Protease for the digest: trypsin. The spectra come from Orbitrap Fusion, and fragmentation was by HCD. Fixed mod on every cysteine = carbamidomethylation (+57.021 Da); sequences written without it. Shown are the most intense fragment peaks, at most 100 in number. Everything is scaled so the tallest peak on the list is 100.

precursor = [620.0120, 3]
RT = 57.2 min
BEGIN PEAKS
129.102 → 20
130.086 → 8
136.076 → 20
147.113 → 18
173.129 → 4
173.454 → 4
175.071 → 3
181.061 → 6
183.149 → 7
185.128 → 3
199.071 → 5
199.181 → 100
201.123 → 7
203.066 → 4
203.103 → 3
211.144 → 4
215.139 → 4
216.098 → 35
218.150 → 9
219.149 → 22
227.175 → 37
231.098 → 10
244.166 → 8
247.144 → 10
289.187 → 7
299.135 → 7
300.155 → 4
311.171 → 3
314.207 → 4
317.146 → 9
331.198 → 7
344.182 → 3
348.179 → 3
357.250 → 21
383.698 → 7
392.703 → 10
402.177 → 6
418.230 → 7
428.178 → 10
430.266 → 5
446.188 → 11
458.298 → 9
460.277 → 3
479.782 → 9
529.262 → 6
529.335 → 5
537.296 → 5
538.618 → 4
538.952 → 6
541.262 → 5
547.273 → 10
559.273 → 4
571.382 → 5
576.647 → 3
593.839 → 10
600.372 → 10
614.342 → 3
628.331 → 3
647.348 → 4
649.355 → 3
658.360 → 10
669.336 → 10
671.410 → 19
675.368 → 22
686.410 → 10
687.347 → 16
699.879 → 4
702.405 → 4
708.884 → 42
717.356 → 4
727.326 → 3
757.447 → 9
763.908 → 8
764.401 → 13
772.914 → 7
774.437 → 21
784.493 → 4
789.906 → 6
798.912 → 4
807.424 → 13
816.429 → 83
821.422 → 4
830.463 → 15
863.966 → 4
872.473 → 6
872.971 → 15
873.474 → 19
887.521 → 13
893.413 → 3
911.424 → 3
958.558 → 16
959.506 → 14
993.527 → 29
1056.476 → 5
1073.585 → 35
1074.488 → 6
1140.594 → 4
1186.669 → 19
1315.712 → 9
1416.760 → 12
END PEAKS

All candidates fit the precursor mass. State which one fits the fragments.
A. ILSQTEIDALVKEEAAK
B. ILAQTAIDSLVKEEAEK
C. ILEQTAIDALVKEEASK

Result: A, ILSQTEIDALVKEEAAK. Totals of matched b and y ions: 23 for A, 4 for B and 4 for C.

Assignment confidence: 99%
Fragment ions:
  147.11 y1
  218.15 y2
  289.19 y3
  418.23 y4
  547.27 y5
  675.37 y6
  774.44 y7
  887.52 y8
  958.56 y9
  479.78 y9(2+)
  1073.59 y10
  537.30 y10(2+)
  1186.67 y11
  593.84 y11(2+)
  1315.71 y12
  658.36 y12(2+)
  1416.76 y13
  708.88 y13(2+)
  772.91 y14(2+)
  816.43 y15(2+)
  872.97 y16(2+)
  227.18 b2
  314.21 b3
  129.10 y1-H2O
  130.09 y1-NH3
  201.12 y2-NH3
  529.26 y5-H2O
  649.36 y12-H2O(2+)
  699.88 y13-H2O(2+)
  763.91 y14-H2O(2+)
  764.40 y14-NH3(2+)
  807.42 y15-H2O(2+)
  863.97 y16-H2O(2+)
  199.18 a2
  614.34 parent-NH3(3+)
  185.13 int AL
  203.10 int TE-CO
  216.10 int SQ
  231.10 int TE
  299.14 int SQT-H2O
  300.16 int IDA
  317.15 int SQT
  344.18 int TEI
  446.19 int SQTE
  873.47 y16(2+) isotope